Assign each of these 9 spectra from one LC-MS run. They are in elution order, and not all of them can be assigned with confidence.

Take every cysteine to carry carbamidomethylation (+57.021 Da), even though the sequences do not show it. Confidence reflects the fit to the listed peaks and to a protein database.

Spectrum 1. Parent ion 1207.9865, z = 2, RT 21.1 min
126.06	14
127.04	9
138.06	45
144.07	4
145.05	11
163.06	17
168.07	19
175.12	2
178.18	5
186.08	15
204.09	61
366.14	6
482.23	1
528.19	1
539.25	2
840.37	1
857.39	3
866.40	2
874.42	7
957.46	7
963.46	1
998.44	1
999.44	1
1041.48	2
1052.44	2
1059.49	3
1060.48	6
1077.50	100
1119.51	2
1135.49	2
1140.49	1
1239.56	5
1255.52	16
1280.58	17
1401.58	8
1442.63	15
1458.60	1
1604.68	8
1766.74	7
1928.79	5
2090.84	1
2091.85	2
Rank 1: unidentified

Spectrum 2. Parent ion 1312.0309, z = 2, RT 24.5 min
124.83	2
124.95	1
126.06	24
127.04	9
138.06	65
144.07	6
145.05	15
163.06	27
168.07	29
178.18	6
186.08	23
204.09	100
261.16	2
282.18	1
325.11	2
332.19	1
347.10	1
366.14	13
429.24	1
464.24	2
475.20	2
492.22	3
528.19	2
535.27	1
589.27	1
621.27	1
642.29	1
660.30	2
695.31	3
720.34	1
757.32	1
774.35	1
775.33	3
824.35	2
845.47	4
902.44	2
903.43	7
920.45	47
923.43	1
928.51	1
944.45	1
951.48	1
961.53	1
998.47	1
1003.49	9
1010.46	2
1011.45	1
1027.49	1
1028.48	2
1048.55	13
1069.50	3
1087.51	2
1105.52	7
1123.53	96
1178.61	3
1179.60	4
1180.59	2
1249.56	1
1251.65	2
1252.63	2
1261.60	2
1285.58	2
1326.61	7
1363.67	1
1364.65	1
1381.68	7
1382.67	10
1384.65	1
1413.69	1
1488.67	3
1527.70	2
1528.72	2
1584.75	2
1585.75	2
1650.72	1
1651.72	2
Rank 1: LSVECANK with an N-glycan of about 1703 Da, composition not settled - 90%
Explained peaks:
- HexNAc, 204.09
- Y1, 1123.53
- HexNAc fragment, 138.06
- Y0, 920.45
- HexNAc-2H2O, 168.07
- HexNAc-H2O, 186.08
- HexHexNAc, 366.14
- Y2, 1326.61
- HexNAc fragment, 144.07
- Y3, 1488.67
- y4, 492.22
- y4-NH3, 475.20
- Hex2HexNAc, 528.19
- Y4 isotope, 1651.72
- y2, 261.16
- b6, 660.30
- b7, 774.35
- y3, 332.19
- b5, 589.27
- y6, 720.34
- y5, 621.27
- b3-H2O, 282.18
- b7-NH3, 757.32
- b4, 429.24
- b6-H2O, 642.29
- Y4, 1650.72

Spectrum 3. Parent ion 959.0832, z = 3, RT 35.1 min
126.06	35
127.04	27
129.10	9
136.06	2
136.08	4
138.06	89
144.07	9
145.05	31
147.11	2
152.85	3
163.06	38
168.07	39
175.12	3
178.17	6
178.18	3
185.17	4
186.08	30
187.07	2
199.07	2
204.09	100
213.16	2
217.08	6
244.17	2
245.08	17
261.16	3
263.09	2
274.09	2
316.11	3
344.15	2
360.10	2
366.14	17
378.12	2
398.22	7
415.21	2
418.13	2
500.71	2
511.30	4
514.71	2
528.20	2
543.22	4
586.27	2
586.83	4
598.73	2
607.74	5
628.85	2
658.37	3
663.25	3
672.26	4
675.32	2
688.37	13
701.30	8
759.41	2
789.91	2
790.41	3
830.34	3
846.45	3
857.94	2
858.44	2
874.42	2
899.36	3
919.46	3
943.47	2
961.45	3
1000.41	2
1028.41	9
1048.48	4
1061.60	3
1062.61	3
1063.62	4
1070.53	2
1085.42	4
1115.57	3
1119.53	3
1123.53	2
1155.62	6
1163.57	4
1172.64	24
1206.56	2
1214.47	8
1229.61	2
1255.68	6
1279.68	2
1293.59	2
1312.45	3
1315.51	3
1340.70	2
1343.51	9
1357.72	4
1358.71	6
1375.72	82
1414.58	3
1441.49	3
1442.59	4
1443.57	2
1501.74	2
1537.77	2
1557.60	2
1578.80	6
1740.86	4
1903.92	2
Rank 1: LVN(+1702.58)STFLHNK - 90%
Explained peaks:
- HexNAc, 204.09
- HexNAc fragment, 138.06
- Y1, 1375.72
- HexNAc-2H2O, 168.07
- HexNAc-H2O, 186.08
- Y0, 1172.64
- HexHexNAc, 366.14
- Y1^2, 688.37
- HexNAc fragment, 144.07
- y1-H2O, 129.10
- y3, 398.22
- Y2, 1578.80
- y4, 511.30
- Y3, 1740.86
- a2, 185.17
- Y0^2, 586.83
- y7, 846.45
- y5, 658.37
- y2, 261.16
- Y2^2 isotope, 790.41
- Y2^2, 789.91
- b2, 213.16
- y1, 147.11
- y6, 759.41
- Hex2HexNAc, 528.20
- y8-NH3, 943.47

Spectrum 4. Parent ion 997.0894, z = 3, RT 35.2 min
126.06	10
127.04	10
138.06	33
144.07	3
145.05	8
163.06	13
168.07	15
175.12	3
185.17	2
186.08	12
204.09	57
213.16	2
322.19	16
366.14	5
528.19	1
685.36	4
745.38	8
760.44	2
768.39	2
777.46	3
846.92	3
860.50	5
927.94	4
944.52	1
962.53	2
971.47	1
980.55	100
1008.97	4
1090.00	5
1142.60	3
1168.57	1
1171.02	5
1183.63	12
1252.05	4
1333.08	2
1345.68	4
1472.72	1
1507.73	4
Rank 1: RN(+1702.58)ESHLIDFR - 90%
Explained peaks:
- HexNAc, 204.09
- HexNAc fragment, 138.06
- y2, 322.19
- HexNAc-2H2O, 168.07
- HexNAc-H2O, 186.08
- Y1^2, 745.38
- HexHexNAc, 366.14
- Y5^2, 1090.00
- Y3^2, 927.94
- Y4^2, 1008.97
- Y2^2, 846.92
- y1, 175.12
- HexNAc fragment, 144.07
- Hex2HexNAc, 528.19

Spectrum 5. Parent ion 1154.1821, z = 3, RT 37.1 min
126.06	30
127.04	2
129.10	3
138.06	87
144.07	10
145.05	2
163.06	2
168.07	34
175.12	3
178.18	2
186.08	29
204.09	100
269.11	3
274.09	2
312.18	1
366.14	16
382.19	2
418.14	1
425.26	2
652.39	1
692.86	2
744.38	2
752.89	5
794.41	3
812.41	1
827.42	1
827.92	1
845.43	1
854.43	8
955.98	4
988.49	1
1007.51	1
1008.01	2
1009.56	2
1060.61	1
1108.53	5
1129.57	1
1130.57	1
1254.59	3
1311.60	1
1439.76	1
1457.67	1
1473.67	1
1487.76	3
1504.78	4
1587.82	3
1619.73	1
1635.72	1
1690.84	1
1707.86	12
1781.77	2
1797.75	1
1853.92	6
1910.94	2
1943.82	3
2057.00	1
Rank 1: MHINGSNVQVLHR carrying about 1956 Da of N-glycan of unsettled composition - 90%
Explained peaks:
- HexNAc, 204.09
- HexNAc fragment, 138.06
- HexNAc-2H2O, 168.07
- HexNAc-H2O, 186.08
- HexHexNAc, 366.14
- Y1, 1707.86
- HexNAc fragment, 144.07
- Y1^2, 854.43
- Y1+Fuc, 1853.92
- Y0^2, 752.89
- Y0, 1504.78
- Y2^2, 955.98
- b2, 269.11
- y1, 175.12
- y9, 1009.56
- Y2, 1910.94
- y3, 425.26
- b3, 382.19
- Y2+Fuc, 2057.00
- y2, 312.18
- y5, 652.39

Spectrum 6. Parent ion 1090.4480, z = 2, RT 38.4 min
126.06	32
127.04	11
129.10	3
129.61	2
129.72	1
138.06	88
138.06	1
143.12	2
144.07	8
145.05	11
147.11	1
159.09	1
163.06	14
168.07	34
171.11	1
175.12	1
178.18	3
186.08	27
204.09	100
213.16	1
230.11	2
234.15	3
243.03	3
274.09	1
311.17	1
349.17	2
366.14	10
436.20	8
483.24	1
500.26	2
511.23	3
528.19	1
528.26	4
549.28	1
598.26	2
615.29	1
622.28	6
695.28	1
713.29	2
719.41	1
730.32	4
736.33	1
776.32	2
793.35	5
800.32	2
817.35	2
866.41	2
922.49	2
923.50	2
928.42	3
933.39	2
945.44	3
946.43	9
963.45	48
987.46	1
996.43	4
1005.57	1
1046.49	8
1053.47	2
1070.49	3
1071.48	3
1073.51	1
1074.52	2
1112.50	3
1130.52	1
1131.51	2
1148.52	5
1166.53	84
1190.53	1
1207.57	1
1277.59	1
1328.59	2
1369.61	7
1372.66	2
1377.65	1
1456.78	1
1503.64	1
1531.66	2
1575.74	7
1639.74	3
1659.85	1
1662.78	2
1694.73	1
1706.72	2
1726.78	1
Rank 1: GIGN(+1216.42)WSDSK - 90%
Explained peaks:
- HexNAc, 204.09
- HexNAc fragment, 138.06
- Y1, 1166.53
- Y0, 963.45
- HexNAc-2H2O, 168.07
- HexNAc-H2O, 186.08
- HexHexNAc, 366.14
- y4, 436.20
- HexNAc fragment, 144.07
- Y2, 1369.61
- y5, 622.28
- y7, 793.35
- b5, 528.26
- b7, 730.32
- y2, 234.15
- y1-H2O, 129.10
- b5-NH3, 511.23
- b6-NH3, 598.26
- b8-NH3, 800.32
- b7-NH3, 713.29
- y7-NH3, 776.32
- a2, 143.12
- b8, 817.35
- y3, 349.17
- a5, 500.26
- Y3, 1531.66
- y6, 736.33
- b2, 171.11
- b6, 615.29
- y1, 147.11
- immonium W, 159.09
- Hex2HexNAc, 528.19

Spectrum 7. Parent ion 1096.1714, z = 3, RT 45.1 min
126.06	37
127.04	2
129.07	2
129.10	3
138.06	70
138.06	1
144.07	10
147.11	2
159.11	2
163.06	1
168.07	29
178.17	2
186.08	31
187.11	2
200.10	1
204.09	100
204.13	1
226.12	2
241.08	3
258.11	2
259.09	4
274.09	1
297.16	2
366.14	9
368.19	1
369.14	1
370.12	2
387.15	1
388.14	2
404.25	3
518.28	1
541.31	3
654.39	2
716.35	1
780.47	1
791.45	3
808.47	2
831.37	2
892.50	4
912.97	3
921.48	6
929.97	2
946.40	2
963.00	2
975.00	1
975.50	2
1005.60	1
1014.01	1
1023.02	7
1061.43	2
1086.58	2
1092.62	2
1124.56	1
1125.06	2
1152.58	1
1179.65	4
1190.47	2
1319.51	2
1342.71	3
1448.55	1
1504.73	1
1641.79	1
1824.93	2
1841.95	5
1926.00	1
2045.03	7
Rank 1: SVAQNYSSITHLHSIGK with an N-glycan of about 1445 Da, composition not settled - 90%
Explained peaks:
- HexNAc, 204.09
- HexNAc fragment, 138.06
- HexNAc-H2O, 186.08
- HexNAc-2H2O, 168.07
- HexNAc fragment, 144.07
- HexHexNAc, 366.14
- Y1, 2045.03
- Y1^2, 1023.02
- Y0^2, 921.48
- Y0, 1841.95
- y11, 1179.65
- y8, 892.50
- y5, 541.31
- y1-H2O, 129.10
- y12, 1342.71
- y4, 404.25
- y7, 791.45
- Y2^2 isotope, 1125.06
- y1, 147.11
- y10, 1092.62
- y6, 654.39
- y3^2, 159.11
- b2, 187.11
- y2, 204.13
- Y2^2, 1124.56
- int AQ, 200.10
- b4-H2O, 368.19

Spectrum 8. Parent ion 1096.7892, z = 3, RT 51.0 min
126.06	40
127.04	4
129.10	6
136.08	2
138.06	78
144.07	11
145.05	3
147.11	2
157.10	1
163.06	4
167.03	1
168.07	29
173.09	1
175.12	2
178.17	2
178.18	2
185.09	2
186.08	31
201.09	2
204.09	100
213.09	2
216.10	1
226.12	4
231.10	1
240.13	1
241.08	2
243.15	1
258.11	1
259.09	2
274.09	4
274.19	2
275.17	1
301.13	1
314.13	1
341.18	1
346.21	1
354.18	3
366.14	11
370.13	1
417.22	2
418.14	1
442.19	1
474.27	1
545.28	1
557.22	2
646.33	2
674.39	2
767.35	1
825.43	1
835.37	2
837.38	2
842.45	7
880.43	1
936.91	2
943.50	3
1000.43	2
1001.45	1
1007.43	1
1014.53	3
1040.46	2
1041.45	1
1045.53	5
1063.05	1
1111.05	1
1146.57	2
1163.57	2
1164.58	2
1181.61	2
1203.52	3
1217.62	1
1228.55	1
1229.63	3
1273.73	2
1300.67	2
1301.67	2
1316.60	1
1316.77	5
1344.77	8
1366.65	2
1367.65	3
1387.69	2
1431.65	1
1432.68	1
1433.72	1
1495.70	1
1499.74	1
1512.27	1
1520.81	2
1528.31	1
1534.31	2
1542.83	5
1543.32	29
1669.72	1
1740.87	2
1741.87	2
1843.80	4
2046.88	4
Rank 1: SSPDTQDLYCLN(+1444.53)ESSK - 90%
Explained peaks:
- HexNAc, 204.09
- HexNAc fragment, 138.06
- HexNAc-H2O, 186.08
- HexNAc-2H2O, 168.07
- HexNAc fragment, 144.07
- HexHexNAc, 366.14
- y1-H2O, 129.10
- Y0, 1843.80
- Y1, 2046.88
- int PDTQD, 557.22
- int PD, 213.09
- y7, 837.38
- y14^2, 835.37
- y1, 147.11
- int SP, 185.09
- y8, 1000.43
- immonium Y, 136.08
- b9, 1007.43
- y10, 1228.55
- y14, 1669.72
- int SP-CO, 157.10
- int PDTQ, 442.19
- int PDT, 314.13

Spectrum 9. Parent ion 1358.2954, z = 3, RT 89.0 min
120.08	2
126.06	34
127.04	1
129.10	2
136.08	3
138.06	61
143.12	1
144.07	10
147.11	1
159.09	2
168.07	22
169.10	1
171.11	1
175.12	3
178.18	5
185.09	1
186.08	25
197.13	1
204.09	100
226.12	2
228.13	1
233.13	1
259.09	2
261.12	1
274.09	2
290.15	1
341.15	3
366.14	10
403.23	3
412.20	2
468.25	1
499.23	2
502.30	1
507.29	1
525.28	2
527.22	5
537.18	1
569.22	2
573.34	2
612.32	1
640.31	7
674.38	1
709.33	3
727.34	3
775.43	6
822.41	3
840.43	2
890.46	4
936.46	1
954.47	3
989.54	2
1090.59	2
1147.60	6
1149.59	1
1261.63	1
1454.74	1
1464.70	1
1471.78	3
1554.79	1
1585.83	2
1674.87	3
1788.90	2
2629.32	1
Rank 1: no confident match

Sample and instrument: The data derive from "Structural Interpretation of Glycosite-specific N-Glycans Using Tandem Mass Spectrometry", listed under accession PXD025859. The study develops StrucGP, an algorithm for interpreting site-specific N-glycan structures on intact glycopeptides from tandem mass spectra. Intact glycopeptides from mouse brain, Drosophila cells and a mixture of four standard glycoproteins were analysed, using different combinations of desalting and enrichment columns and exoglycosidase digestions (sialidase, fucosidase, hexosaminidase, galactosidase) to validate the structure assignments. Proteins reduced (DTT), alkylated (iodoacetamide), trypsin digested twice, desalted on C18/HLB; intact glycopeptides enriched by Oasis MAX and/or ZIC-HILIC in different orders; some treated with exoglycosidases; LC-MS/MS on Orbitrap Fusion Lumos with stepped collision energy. Recorded for this sample: organism: Mus musculus; material: brain; treatment: untreated; extract: MAX glycopeptide enrichment. Cleaved with trypsin. Instrument and fragmentation method: Orbitrap Fusion Lumos, HCD.